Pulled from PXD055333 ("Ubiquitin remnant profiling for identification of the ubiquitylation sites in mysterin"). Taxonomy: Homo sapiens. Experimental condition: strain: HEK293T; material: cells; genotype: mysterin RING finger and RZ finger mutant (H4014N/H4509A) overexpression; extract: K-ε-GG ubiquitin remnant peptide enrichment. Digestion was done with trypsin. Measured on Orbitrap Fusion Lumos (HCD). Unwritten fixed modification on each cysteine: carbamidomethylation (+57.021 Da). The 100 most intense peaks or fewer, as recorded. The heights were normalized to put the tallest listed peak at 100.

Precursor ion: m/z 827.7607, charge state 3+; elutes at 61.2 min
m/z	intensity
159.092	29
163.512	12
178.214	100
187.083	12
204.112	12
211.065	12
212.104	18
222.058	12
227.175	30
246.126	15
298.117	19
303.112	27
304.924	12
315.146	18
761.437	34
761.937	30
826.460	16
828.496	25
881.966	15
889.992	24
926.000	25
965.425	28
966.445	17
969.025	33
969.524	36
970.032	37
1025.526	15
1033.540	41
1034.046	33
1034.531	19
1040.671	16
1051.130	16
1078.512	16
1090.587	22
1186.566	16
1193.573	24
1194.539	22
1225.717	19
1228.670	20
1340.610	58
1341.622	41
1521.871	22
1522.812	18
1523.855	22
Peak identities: 1225.717 -> y9; 1521.871 -> y13; 761.437 -> y13++; 889.992 -> y15++ +QE; 969.025 -> y17++ +SA; 1033.540 -> y18++ +E; 303.112 -> b3 +AAC; 315.146 -> internal-GAW; 159.092 -> Imm-W; 761.937 -> y13++ M+1; 969.524 -> y17++ M+1; 970.032 -> y17++ M+2; 1034.046 -> y18++ M+1
Match: AACLESAQEPAGAWGNK[+114.0429]IRPIK (65%); else AACLESAQEPAGAWGNKIRPIK[+114.0429] (20%)
From protein: Vigilin (HDLBP, Q00341) | Residues: 51-72 | Measured neutral mass: 2480.260 Da